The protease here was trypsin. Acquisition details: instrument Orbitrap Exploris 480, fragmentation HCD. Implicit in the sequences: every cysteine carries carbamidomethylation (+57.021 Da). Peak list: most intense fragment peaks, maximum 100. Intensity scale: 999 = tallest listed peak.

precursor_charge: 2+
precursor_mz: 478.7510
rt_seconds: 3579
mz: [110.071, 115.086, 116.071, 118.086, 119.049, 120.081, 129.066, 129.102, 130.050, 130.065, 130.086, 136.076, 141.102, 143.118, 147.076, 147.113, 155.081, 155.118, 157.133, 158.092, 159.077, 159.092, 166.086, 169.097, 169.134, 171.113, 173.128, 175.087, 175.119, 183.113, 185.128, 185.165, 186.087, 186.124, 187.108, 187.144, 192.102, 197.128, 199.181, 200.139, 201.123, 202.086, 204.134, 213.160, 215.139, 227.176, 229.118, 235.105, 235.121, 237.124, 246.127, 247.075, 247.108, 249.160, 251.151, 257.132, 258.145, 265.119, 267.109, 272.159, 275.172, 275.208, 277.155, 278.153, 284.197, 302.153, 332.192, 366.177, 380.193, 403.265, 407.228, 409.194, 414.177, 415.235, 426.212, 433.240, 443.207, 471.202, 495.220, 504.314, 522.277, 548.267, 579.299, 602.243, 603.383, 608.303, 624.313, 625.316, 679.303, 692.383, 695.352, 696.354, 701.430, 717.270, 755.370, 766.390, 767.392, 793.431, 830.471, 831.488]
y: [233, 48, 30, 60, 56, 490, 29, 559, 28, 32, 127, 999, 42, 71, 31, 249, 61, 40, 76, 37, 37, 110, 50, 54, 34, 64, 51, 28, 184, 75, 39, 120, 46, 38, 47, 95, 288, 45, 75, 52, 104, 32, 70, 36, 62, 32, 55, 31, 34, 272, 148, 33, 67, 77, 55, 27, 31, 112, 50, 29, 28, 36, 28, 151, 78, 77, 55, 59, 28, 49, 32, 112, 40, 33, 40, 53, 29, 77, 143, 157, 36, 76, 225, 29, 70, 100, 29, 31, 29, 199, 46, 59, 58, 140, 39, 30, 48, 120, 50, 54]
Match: YTIGLMMK
Confidence in the match: 99%
Close rivals: -
Modified residues: none
Elemental formula: C43H73N9O11S2
Calculated monoisotopic mass: 955.4871 Da
Mass error: +0.4 ppm
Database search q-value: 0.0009
Precursor neutral mass: 955.487 Da
Peak assignments: 136.076 immonium Y, 129.102 y1-H2O, 237.124 a2, 147.113 y1, 579.299 y5, 692.383 y6, 278.153 y2, 130.086 y1-NH3, 793.431 y7, 265.119 b2, 409.194 y3, 284.197 int(IGL), 302.153 int(GLM), 247.108 b2-H2O, 522.277 y4, 415.235 int(IGLM), 272.159 int(TIG)